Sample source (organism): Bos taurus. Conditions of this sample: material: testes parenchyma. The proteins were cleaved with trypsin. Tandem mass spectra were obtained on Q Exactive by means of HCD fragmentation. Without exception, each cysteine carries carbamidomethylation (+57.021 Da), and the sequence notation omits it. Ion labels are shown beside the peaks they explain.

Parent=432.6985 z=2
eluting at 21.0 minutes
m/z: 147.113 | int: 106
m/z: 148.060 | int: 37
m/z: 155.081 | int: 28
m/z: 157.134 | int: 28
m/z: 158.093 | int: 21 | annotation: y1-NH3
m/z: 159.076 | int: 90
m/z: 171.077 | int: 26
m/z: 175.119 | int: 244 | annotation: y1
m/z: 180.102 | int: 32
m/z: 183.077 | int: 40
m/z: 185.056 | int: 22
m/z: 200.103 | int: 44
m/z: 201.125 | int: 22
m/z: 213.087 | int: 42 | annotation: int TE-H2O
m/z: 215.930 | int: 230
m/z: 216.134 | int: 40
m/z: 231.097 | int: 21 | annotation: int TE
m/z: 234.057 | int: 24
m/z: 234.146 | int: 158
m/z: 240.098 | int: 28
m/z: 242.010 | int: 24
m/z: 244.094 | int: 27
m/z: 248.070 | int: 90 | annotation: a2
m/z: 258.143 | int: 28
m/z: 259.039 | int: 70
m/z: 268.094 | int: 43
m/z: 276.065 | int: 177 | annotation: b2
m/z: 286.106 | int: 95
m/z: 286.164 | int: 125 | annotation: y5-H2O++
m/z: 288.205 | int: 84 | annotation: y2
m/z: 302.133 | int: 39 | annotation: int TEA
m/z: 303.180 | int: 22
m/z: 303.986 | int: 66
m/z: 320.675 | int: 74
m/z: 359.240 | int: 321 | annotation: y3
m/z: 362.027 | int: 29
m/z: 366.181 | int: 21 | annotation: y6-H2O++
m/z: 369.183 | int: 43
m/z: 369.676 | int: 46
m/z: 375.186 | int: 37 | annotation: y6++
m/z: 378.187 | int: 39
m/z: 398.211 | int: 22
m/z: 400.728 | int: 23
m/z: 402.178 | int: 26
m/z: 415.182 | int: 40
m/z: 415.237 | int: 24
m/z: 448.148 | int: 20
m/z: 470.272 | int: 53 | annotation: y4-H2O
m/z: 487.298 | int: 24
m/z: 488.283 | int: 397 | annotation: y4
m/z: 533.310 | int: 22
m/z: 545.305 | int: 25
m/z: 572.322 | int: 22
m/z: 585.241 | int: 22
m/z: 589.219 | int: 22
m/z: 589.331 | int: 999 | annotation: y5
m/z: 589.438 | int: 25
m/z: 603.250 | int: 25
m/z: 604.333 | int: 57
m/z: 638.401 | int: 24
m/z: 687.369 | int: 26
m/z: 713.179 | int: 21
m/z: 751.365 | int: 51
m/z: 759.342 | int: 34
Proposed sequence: DCTEALR (0.99)
Chemical formula: C33H57N11O14S; Calculated monoisotopic mass: 863.3807 Da; Share of listed intensity explained: 56%; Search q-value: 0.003; Protein match: Translocase of outer mitochondrial membrane 34 (TOMM34, A0ABI0NLH2); Position in protein: 264-270; Precursor neutral mass: 863.382 Da